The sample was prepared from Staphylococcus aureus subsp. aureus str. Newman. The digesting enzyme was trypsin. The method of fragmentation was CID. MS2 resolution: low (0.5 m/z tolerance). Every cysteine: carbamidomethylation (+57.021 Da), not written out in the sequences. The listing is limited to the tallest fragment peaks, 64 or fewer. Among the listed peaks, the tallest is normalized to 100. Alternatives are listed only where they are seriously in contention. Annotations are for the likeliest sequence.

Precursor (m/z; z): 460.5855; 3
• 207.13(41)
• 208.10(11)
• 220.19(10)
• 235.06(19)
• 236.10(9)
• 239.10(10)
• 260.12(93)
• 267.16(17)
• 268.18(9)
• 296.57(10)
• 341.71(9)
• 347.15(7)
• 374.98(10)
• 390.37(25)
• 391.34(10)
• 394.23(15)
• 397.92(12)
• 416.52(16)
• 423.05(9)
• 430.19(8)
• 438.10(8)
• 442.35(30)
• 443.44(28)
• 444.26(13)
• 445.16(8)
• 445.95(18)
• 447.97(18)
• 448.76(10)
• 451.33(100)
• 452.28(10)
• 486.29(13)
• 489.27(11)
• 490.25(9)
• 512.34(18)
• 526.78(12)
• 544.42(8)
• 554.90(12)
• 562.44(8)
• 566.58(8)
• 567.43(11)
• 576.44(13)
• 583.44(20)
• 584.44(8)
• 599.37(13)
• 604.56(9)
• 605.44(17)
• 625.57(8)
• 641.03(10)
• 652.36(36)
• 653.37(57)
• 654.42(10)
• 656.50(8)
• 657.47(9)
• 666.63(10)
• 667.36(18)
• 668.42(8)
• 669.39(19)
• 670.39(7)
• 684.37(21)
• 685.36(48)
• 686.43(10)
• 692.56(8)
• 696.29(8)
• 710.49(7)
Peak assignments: nothing assigned
Suggested sequence: no confident match